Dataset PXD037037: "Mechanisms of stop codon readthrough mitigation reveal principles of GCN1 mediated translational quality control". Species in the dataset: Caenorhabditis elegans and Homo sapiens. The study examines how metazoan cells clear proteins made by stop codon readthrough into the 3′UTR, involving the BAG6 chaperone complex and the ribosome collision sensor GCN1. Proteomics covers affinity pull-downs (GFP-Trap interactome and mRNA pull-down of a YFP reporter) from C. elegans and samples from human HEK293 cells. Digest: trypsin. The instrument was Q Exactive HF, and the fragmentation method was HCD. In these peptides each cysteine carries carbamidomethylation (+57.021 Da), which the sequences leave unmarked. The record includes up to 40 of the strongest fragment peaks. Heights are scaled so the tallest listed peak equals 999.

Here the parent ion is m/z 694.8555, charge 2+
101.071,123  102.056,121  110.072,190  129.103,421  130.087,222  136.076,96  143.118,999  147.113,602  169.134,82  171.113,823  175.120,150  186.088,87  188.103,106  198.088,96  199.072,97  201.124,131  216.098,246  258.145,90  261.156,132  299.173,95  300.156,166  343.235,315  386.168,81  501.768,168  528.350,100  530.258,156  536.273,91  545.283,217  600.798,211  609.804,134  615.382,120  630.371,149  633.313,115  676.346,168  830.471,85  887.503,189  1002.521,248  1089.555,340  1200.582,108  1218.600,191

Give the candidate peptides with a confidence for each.
AVESN(+0.98)GSQSGKPVK (confident)

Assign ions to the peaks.
ion	m/z
imm. Q	101.071
imm. E	102.056
y1-H2O	129.103
y1-NH3	130.087
a2	143.118
y1	147.113
b2	171.113
int SQ-CO	188.103
int SQ-H2O	198.088
int SQ	216.098
b3	300.156
y3	343.235
y10 2+	501.768
y5	528.350
y11-H2O 2+	536.273
y11 2+	545.283
y12-H2O 2+	600.798
y12 2+	609.804
y6	615.382
y8	830.471
y9	887.503
y10	1002.521
y11	1089.555
y12-H2O	1200.582
y12	1218.600